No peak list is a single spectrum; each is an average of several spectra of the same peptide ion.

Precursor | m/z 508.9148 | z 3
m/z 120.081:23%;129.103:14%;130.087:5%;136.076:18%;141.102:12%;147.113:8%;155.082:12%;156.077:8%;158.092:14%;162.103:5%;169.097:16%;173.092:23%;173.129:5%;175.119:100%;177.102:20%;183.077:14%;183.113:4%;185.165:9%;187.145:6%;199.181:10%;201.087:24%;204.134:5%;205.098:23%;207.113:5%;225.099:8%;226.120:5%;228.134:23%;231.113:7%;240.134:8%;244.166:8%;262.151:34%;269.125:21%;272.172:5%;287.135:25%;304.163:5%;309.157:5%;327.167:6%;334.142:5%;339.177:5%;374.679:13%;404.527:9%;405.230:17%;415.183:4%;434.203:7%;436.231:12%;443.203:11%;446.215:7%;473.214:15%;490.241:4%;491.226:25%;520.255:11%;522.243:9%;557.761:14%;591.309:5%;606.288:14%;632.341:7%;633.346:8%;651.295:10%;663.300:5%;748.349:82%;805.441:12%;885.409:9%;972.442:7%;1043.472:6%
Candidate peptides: {"EALPAASHPMDVMR": "confident"}
Elemental formula: C64H105N19O20S2; Explained intensity: 52%; Protein: 2-methylcitrate synthase (prpC, P31660); Taxon: Escherichia coli; Order taken from the database: E1-A2, V12-M13
Ion assignments: internal PA-CO at 141.10, y1-NH3 at 158.09, internal PA at 169.10, a2 at 173.09, y1 at 175.12, b2-H2O at 183.08, b2 at 201.09, internal SH at 225.10, internal VM at 231.11, internal PAA at 240.13, internal PAAS at 327.17, y6++ at 374.68, y11+++ at 404.53, y3 at 405.23, y7-H2O++ at 434.20, y7++ at 443.20, y4 at 520.26, y9++ at 522.24, y10++ at 557.76, y11++ at 606.29, y5 at 651.30, y6 at 748.35, y7 at 885.41, y8 at 972.44, y9 at 1043.47

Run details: The sample derives from Escherichia coli. How were the ions fragmented? By HCD.